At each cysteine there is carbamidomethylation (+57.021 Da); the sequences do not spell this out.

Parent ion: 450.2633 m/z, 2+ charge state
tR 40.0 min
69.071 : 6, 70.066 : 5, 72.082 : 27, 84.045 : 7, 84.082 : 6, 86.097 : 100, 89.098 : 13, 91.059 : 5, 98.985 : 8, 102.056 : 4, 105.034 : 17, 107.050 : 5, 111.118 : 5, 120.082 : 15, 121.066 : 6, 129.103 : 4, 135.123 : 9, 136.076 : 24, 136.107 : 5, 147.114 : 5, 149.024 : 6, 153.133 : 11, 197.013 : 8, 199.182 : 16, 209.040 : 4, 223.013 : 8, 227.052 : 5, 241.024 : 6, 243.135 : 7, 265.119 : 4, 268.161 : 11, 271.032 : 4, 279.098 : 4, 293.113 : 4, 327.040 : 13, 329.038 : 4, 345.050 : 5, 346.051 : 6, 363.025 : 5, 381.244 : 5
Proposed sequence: ILEYLDK(+6) (prob. 15%); alternatively LLEYLDK(+6) (prob. 15%)
Leucine and isoleucine cannot be told apart here.
Precursor neutral mass: 898.512 Da
Matched peaks for the first candidate: 84.05 [immonium E-18]; 86.10 [immonium L/I]; 102.06 [immonium E]; 135.12 [y_1-18]; 136.08 [immonium Y]; 136.11 [y_1-17]; 153.13 [y_1]; 199.18 [a_2]; 243.14 [int(LE)]; 265.12 [int(EY-28)]; 268.16 [y_2]; 293.11 [int(EY)]; 381.24 [y_3]

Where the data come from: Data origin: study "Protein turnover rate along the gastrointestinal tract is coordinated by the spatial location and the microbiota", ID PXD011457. The sample was obtained from Mus musculus. For digestion, trypsin was used. Frag. method: HCD.